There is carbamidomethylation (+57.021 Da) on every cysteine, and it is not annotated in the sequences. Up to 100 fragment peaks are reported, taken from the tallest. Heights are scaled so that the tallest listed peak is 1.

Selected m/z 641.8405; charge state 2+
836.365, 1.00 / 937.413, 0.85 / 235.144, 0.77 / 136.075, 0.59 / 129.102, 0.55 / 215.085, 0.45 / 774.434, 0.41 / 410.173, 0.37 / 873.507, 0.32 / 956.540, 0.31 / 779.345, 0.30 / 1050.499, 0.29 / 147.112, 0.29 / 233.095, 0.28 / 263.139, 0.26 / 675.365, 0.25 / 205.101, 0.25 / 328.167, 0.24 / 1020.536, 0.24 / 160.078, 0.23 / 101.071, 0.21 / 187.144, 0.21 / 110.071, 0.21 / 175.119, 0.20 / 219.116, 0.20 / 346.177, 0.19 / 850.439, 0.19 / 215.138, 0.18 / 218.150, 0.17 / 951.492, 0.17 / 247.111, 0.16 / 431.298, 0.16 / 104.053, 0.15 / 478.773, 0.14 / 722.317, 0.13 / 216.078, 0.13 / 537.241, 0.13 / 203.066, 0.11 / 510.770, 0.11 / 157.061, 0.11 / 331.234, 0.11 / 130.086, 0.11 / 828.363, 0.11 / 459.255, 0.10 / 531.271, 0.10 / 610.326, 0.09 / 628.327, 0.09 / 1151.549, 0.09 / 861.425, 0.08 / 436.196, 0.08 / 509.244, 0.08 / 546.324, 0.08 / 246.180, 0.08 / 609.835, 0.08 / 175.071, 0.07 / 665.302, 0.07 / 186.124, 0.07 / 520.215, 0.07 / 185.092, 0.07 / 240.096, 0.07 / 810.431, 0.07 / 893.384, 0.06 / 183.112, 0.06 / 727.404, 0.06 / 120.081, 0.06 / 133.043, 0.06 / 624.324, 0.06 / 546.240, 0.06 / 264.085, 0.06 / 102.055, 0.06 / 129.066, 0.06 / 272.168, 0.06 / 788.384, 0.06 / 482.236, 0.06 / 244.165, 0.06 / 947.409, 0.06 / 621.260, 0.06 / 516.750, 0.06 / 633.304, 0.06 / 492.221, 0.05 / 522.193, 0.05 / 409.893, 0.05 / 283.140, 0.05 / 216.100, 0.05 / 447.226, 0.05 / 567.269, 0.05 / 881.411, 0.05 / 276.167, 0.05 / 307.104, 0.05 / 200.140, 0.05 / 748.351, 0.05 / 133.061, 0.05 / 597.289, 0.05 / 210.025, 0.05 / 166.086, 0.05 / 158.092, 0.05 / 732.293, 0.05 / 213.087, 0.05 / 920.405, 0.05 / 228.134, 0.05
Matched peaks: 147.112 is y1 +K, 246.180 is y2 +V, 431.298 is y4 +GK, 546.324 is y5 +D, 675.365 is y6 +E, 774.434 is y7 +V, 873.507 is y8 +V, 1020.536 is y9 +M(ox), 510.770 is y9++, 263.139 is b2 +YV, 410.173 is b3 +M(ox), 509.244 is b4 +V, 129.102 is y1-H2O, 130.086 is y1-NH3, 956.540 is y9-CH4SO, 478.773 is y9-CH4SO++, 346.177 is b3-CH4SO, 788.384 is b7-CH4SO, 235.144 is a2, 609.835 is precursor-CH4SO++, 102.055 is imm(E), 104.053 is imm(M), 136.075 is imm(Y)
Proposed sequence: YVM(ox)VVEDGKVK
ID confidence: 99%
Formula: C57H95N13O18S | Calculated monoisotopic mass: 1281.6639 Da | Error: +2.0 ppm | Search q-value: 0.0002 | Protein: Peroxiredoxin-5 (DPMN_086553, A0A9D4KR41) | Residues: 157-167 | Precursor neutral mass: 1281.666 Da

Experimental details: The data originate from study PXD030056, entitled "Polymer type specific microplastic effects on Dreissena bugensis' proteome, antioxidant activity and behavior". Sample organism: Dreissena rostriformis bugensis. The sample: material: digestive gland. Proteins were cut into peptides with trypsin. Acquisition was done on Q Exactive HF-X.